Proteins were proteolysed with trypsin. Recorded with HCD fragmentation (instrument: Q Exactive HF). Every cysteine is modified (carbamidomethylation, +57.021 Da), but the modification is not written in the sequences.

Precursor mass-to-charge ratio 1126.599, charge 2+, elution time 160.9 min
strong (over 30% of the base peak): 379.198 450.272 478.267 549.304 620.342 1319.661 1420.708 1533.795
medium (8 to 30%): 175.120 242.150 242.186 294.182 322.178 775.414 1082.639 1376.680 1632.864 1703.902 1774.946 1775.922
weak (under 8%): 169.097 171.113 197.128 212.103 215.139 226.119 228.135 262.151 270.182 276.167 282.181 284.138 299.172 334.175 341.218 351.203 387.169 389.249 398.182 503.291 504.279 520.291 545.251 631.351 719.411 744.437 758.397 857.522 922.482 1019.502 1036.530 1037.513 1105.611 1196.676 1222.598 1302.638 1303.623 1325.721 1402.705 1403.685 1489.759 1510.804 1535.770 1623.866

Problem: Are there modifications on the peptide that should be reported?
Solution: Yes, it has cyclisation to pyroglutamate on the N-terminus.

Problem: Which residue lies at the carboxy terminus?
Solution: R, that is, arginine.

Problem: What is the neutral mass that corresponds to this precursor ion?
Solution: The neutral mass is 2251.183 Da, from (m/z − 1.00728) × 2.

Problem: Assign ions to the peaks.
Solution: 171.11 internal LG, 175.12 y1, 197.13 internal IT-H2O, 215.14 internal IT, 242.15 internal VAA, 270.18 internal LGV, 276.17 y2, 284.14 internal PW, 294.18 a3, 299.17 internal GVAA, 322.18 b3, 351.20 a4, 379.20 b4, 387.17 internal PSAM, 389.25 y3, 398.18 internal PWN, 450.27 a5, 478.27 b5, 520.29 y4, 545.25 internal PWNF, 549.30 b6, 620.34 b7, 719.41 b8, 758.40 y7-NH3, 775.41 y7, 922.48 y8, 1019.50 y9-NH3, 1036.53 y9, 1222.60 y10, 1302.64 y11-NH3, 1319.66 y11, 1402.71 y12-H2O, 1403.69 y12-NH3, 1420.71 y12, 1533.80 y13, 1632.86 y14, 1703.90 y15, 1774.95 y16

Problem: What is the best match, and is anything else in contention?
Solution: [-17.0265]-QPLGVAAVITPWNFPSAMITR, probability 99%
Probably mixed in: QVIQQNPALLPALLQQLGQENPQLLQQISR (3+), giving 228.14 b2, 262.15 y2, 341.22 b3, 503.29 y4, 631.35 y5, 744.44 y6, 857.52 y7, 1082.64 y9, 1196.68 y10, 1325.72 y11, 1510.80 y13